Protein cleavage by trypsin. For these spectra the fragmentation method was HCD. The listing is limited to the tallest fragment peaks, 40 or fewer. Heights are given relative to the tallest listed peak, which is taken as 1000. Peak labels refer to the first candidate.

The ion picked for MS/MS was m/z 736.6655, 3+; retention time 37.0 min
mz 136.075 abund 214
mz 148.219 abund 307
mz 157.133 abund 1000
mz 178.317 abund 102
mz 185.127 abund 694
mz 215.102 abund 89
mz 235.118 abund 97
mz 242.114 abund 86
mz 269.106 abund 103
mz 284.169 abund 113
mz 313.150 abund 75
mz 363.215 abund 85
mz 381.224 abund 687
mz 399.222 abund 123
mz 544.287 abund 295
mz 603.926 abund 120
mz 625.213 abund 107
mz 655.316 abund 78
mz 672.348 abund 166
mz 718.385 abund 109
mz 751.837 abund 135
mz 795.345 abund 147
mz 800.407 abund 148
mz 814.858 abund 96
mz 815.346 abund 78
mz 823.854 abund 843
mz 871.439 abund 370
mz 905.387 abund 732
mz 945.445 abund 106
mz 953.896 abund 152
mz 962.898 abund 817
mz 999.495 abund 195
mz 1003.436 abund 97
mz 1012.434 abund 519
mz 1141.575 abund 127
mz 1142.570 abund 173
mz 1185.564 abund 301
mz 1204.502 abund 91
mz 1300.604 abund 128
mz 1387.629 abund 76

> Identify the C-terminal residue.
Lysine (K)

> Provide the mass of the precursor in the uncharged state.
The expression (m/z − 1.00728) × 3 evaluates to 2206.975 Da.

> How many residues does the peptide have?
The peptide is 20 residues long.

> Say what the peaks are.
284.169 y2 +HK, 381.224 y3 +P, 544.287 y4 +Y, 672.348 y5 +Q, 800.407 y6 +Q, 871.439 y7 +A, 999.495 y8 +Q, 1185.564 y10 +GE, 1300.604 y11 +D, 1387.629 y12 +S, 751.837 y13²⁺ +D, 795.345 y14²⁺ +S, 823.854 y15²⁺ +G, 905.387 y16²⁺ +Y, 962.898 y17²⁺ +D, 1012.434 y18²⁺ +V, 185.127 b2 +AL, 399.222 b4 +VD, 363.215 y3-H2O, 655.316 y5-NH3, 814.858 y15-H2O²⁺, 815.346 y15-NH3²⁺, 953.896 y17-H2O²⁺, 1003.436 y18-H2O²⁺, 157.133 a2, 215.102 internal VD, 235.118 internal PH, 136.075 immonium Y

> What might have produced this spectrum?
ALVDYGSDSDGEQAQQYPHK
P(correct): 99%
Next best: -